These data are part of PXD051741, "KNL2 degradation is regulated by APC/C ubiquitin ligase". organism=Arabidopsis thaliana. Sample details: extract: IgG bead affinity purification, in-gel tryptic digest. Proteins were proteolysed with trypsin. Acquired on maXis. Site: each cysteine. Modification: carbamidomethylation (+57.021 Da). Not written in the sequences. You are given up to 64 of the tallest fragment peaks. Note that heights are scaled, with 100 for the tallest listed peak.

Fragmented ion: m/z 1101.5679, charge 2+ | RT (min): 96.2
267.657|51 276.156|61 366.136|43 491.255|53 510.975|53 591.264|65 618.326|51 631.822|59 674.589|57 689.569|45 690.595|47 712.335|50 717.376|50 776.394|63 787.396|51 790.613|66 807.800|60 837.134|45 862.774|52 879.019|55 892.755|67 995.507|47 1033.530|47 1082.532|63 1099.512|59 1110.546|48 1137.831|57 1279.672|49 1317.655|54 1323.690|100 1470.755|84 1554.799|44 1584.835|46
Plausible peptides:
1) FGIATEIFTLWFQMLQEK: 0.90
Modifications: none
Elemental formula: C106H156N22O27S
Calculated monoisotopic mass: 2201.1231 Da
Cleavages seen: 6 of 17
Order not fixed by the main ion series: F1-I7, T9-W11, M14-Q16, E17-K18
Peak assignments:
276.156 y2
776.394 y6
1279.672 b11
1323.690 y10
1470.755 y11
1554.799 b13